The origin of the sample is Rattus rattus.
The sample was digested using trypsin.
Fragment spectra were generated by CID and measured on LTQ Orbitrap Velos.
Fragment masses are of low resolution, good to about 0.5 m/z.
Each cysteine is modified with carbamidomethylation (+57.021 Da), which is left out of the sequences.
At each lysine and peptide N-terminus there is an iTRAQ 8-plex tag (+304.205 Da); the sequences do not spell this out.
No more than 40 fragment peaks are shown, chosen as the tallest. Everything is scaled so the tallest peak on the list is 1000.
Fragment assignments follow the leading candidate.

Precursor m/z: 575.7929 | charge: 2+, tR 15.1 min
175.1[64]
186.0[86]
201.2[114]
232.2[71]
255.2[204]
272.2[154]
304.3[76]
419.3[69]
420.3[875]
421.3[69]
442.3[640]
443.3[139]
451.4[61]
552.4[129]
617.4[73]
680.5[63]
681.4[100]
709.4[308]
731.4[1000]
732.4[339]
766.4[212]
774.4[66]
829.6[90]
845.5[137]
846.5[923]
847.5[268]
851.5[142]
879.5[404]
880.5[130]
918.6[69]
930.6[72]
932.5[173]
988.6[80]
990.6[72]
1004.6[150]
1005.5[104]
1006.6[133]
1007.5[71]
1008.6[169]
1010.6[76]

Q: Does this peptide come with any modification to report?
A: Negative.

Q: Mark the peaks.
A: {"y1": 175.1, "y2": 272.2, "y4": 442.3, "y6": 731.4, "b1": 420.3, "b3": 709.4, "b4": 766.4, "b5": 879.5, "y2-NH3": 255.2, "a2": 552.4, "a3": 681.4, "a5": 851.5, "b1 isotope": 421.3, "y4 isotope": 443.3, "y6 isotope": 732.4, "b5 isotope": 880.5}

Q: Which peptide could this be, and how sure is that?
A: DCEGLPR, probability 0.95

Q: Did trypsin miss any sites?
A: It has none.

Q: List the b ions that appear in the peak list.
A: b1, b3, b4 and b5.